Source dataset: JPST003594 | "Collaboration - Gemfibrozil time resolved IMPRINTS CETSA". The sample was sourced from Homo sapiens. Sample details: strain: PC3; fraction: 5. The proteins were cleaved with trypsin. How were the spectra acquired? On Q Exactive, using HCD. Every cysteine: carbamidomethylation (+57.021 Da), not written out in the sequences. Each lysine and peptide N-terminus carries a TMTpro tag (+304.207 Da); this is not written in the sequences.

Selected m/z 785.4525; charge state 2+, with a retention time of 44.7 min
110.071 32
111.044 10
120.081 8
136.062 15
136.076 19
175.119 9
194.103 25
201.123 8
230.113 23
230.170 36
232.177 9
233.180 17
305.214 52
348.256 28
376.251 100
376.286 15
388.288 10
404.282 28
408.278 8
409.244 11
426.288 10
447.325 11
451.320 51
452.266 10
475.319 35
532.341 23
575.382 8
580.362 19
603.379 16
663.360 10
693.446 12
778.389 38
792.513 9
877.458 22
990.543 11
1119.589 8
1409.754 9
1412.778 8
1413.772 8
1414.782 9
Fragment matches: 451.320 (y1 +K), 580.362 (y2 +E), 693.446 (y3 +I), 792.513 (y4 +V), 404.282 (b1 +V), 663.360 (b4 +SGD), 778.389 (b5 +D), 877.458 (b6 +V), 990.543 (b7 +I), 1119.589 (b8 +E), 376.286 (a1), 305.214 (tag ion)
Top candidate: VSGDDVIEK
Assignment confidence: 0.99
Runners-up: nothing close
Molecular formula: C56[13C]14H118N12[15N]4O23 | Matched intensity: 35% | Cleavages seen: 6 of 8 | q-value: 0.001 | Source protein: Reticulon-3 (RTN3, O95197) | Measured neutral mass: 1568.890 Da